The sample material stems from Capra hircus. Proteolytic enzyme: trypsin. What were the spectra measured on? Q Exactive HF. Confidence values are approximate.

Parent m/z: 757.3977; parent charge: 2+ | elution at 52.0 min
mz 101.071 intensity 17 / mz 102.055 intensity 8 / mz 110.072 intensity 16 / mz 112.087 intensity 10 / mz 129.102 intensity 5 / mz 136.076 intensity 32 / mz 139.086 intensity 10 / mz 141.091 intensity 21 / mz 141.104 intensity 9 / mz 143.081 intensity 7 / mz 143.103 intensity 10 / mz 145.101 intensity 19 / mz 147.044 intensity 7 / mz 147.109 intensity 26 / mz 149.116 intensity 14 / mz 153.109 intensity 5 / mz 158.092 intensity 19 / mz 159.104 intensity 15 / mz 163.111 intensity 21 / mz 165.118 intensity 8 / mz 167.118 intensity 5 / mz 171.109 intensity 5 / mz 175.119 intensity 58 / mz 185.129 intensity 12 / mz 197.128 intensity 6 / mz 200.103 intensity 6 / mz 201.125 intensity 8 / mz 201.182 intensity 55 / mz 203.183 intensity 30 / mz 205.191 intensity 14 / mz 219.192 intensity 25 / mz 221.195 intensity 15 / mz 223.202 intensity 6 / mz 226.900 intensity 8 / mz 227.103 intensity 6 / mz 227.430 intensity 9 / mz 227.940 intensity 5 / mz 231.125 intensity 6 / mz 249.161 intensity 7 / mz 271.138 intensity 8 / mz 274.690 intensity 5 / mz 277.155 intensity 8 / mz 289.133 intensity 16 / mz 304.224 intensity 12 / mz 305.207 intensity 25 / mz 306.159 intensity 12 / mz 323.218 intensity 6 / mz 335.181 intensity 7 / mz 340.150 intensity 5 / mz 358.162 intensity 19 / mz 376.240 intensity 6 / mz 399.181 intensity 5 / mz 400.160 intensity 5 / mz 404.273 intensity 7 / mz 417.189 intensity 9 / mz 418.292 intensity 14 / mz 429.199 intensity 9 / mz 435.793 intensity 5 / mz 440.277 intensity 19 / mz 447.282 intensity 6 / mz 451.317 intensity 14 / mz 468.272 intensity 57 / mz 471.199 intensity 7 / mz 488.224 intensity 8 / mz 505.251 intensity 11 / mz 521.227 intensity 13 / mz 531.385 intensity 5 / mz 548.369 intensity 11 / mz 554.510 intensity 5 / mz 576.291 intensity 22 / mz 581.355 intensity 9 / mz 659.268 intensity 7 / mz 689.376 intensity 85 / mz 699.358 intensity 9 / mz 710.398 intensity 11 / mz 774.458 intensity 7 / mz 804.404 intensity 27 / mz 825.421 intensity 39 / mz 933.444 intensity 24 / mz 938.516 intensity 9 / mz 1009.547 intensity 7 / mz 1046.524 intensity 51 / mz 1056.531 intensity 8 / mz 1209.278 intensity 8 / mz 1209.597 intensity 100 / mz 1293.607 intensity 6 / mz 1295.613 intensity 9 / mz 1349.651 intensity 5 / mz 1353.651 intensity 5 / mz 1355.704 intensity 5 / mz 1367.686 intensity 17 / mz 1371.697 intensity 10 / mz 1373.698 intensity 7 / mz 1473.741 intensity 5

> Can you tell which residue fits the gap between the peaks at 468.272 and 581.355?
The two peaks differ by 113.083; this matches leucine or isoleucine (L/I), residue mass 113.084.

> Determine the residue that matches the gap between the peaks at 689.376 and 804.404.
Difference 115.028, in line with aspartate (D) (residue mass 115.027).

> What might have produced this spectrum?
(+304.21)-YLEDIAAQMR
Estimated confidence: 99%

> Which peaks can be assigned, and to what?
175.119: y1
306.159: y2
505.251: y4
576.291: y5
689.376: y6
804.404: y7
933.444: y8
1046.524: y9
468.272: b1
581.355: b2
710.398: b3
825.421: b4
938.516: b5
1009.547: b6
158.092: y1-NH3
289.133: y2-NH3
417.189: y3-NH3
488.224: y4-NH3
440.277: a1
271.138: AAQ internal
340.150: LED-H2O internal
358.162: LED internal
429.199: EDIA internal
101.071: immonium Q
102.055: immonium E
112.087: immonium R-NH3
136.076: immonium Y

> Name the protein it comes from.
ATP-dependent 6-phosphofructokinase (PFKP, A0A452G1S0), residues 488 to 497 (not unique: other genes encoding it, 1).

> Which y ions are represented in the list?
y1, y2, y4, y5, y6, y7, y8 and y9.

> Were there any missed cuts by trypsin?
Zero.

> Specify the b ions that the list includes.
b1, b2, b3, b4, b5 and b6.